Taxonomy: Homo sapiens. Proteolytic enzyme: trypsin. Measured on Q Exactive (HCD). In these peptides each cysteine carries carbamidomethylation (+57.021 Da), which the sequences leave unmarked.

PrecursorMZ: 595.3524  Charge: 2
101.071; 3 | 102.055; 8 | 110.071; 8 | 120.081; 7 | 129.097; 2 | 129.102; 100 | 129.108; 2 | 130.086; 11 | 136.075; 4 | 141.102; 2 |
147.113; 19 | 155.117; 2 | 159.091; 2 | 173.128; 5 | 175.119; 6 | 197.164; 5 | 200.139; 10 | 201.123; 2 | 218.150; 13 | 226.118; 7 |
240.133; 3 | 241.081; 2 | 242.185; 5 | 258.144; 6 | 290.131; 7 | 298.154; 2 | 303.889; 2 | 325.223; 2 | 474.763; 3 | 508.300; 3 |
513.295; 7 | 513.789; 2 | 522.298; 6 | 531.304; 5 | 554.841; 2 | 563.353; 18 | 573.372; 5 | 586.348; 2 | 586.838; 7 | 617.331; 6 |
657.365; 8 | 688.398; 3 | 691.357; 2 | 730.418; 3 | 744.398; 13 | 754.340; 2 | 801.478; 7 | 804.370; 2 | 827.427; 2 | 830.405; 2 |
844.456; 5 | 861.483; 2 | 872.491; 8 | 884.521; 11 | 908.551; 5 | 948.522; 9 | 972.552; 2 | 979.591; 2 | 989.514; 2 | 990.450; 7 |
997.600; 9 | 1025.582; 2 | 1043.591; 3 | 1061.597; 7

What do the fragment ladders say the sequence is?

The precursor ion (m/z 595.3524, charge 2+) has a neutral mass of 1188.690 Da.

The y series is read from the C-terminus and starts from water plus a proton (19.018):
y1 147.113: +128.095 = K
y2 218.150: +71.037 = A
y? 573.372: +355.222 = a gap of unknown composition
y? 688.398: +115.026 = D
y? 801.478: +113.080 = L/I
y? 948.522: +147.044 = M(+15.99)
y? 1061.597: +113.075 = L/I
Remainder from the last y ion to MH+: 128.10 = K

From the N-terminus, the b series, with one proton (1.007) as its origin:
b2 242.185: +241.178 = a gap, perhaps K + L/I
b? 617.331: +375.146 = a gap of unknown composition
b? 730.418: +113.087 = L/I
b? 844.456: +114.038 = N
b? 972.552: +128.096 = K
b? 1043.591: +71.039 = A
(MH+ - H2O) less the final b ion: 128.10 = K

KLM(ox)LDLNKAK, calculated mass 1188.690 Da, is the peptide that was matched. The ladders do not distinguish L from I.

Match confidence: firm, 99%
Matched peaks: [(147.113, "y(1)"), (218.150, "y(2)"), (573.372, "y(5)"), (688.398, "y(6)"), (801.478, "y(7)"), (948.522, "y(8)"), (474.763, "y(8)(2+)"), (1061.597, "y(9)"), (531.304, "y(9)(2+)"), (242.185, "b(2)"), (617.331, "b(5)"), (730.418, "b(6)"), (844.456, "b(7)"), (972.552, "b(8)"), (1043.591, "b(9)"), (522.298, "b(9)(2+)"), (129.102, "y(1)-H2O"), (130.086, "y(1)-NH3"), (200.139, "y(2)-H2O"), (201.123, "y(2)-NH3"), (884.521, "y(8)-CH4SO"), (997.600, "y(9)-CH4SO"), (325.223, "b(3)-CH4SO"), (827.427, "b(7)-NH3"), (908.551, "b(8)-CH4SO"), (979.591, "b(9)-CH4SO"), (1025.582, "b(9)-H2O"), (513.295, "b(9)-H2O(2+)"), (513.789, "b(9)-NH3(2+)"), (563.353, "precursor-CH4SO(2+)"), (586.348, "precursor-H2O(2+)"), (586.838, "precursor-NH3(2+)")]